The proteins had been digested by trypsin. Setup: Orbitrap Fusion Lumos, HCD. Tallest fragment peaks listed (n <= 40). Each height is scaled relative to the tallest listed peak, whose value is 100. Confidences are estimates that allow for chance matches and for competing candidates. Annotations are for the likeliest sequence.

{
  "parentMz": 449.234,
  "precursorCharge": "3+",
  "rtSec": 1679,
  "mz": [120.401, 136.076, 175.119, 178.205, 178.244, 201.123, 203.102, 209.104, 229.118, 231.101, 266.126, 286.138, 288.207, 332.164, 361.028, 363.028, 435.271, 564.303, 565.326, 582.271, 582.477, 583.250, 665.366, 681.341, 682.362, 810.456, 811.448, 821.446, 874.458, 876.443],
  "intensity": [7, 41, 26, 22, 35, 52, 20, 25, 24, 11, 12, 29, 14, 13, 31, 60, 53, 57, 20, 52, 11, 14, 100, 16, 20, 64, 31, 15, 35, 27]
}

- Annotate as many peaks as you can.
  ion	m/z
y1	175.119
b2	209.104
b3	266.126
y2	288.207
b8-H2O 2+	332.164
y3	435.271
b7	582.271
y5	665.366
b8	681.341
y7	821.446

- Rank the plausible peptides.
  AHGSTAGVTEFLR, 99%

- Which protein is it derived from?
  Uncharacterized protein (I4F81_012714, A0ACC3CK45, Pyropia yezoensis), residues 212 to 224; number of other genes with the same peptide: 1.

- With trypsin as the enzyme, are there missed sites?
  Zero.